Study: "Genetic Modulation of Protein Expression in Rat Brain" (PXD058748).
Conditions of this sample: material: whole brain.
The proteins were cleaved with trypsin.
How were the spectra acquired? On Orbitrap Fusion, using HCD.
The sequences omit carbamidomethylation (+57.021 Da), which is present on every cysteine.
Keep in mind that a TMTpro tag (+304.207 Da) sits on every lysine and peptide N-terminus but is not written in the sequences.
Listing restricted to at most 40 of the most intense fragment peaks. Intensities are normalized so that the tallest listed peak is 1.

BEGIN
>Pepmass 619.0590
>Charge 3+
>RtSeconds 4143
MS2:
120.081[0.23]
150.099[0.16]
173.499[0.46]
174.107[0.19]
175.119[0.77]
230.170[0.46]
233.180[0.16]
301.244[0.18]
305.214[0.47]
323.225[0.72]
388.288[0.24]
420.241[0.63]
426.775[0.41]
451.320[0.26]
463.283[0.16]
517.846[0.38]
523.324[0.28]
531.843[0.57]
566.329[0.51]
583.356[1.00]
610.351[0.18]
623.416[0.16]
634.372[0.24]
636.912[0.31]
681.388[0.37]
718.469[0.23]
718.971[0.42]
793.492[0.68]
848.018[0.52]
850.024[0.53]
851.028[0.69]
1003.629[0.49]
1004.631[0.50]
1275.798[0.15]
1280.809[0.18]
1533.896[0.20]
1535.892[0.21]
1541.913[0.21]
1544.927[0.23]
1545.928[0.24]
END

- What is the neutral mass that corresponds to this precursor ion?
  First m/z − 1.00728, then × 3: 1854.155 Da.

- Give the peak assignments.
  - y1, 175.119
- y5, 583.356
- y7, 793.492
- y9, 1003.629
- y10++, 718.469
- b1, 420.241
- b2++, 426.775
- b4++, 531.843
- b6++, 636.912
- y5-NH3, 566.329
- tag ion, 305.214
- y9 iso1, 1004.631

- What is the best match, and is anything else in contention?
  DKPLPIPPTLR
P(correct): 99%